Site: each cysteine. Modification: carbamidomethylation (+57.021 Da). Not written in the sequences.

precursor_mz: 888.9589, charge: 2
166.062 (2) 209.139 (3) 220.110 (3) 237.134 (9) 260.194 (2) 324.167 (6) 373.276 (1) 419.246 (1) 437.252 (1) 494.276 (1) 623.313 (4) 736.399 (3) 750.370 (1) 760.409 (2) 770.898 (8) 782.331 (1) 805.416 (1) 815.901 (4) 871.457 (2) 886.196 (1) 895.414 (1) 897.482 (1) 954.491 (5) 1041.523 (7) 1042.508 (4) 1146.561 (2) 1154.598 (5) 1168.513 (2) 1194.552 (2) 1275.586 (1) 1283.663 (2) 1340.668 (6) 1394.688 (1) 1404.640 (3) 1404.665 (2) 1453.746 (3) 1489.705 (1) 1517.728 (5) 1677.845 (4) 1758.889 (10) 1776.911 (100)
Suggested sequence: VHSLGELSGHEEELIK
Estimated confidence: secure
PTMs: none
Elemental formula: C77H125N21O27
Monoisotopic mass: 1775.9054 Da
Precursor error: -1.2 ppm
Share of listed intensity explained: 86%
Residues the ladder does not order: none
Ions assigned: 209.139 is a2, 237.134 is b2, 260.194 is y2, 324.167 is b3, 373.276 is y3, 419.246 is b4-H2O, 437.252 is b4, 494.276 is b5, 623.313 is b6, 736.399 is b7, 750.370 is b14-H2O^2, 760.409 is y6, 770.898 is y14^2, 805.416 is b8-H2O, 815.901 is b15^2, 897.482 is y7, 954.491 is y8, 1041.523 is y9, 1146.561 is b11, 1154.598 is y10, 1275.586 is b12, 1283.663 is y11, 1340.668 is y12, 1404.640 is b13, 1453.746 is y13, 1517.728 is b14, 1677.845 is y15, 1776.911 is prec

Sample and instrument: Experimental condition: organism: Schwanniomyces etchellsii; strain: CECT 11406; material: yeast cells. The digesting enzyme was trypsin. Spectra were acquired on TripleTOF 6600+.